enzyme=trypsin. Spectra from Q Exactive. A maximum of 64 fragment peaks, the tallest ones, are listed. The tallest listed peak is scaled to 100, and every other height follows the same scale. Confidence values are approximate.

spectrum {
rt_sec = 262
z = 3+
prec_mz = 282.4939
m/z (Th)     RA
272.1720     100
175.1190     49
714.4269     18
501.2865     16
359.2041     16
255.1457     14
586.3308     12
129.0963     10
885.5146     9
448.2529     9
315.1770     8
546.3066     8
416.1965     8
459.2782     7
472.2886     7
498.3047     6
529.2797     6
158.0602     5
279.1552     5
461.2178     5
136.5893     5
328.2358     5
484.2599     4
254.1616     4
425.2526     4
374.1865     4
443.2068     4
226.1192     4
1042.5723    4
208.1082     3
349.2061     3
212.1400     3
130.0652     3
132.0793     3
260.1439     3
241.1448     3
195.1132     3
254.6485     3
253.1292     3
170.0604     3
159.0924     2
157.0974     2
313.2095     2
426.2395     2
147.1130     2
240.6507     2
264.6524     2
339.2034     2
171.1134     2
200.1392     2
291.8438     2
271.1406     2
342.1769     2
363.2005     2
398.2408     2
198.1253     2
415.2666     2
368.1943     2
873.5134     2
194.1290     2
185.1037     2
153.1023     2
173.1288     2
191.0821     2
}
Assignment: MKNLSPR 0.99
Chemical formula: C35H64N12O10S
Explained intensity: 54%
Bond coverage: 6 of 6
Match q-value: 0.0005
Observed mass: 844.460 Da
Order not shown by the fragments: none
Ion assignments: 136.5893 [y2++]; 175.1190 [y1]; 254.1616 [y2-H2O]; 255.1457 [y2-NH3]; 260.1439 [b2]; 272.1720 [y2]; 342.1769 [y3-NH3]; 349.2061 [y6-NH3++]; 359.2041 [y3]; 374.1865 [b3]; 472.2886 [y4]; 586.3308 [y5]; 714.4269 [y6]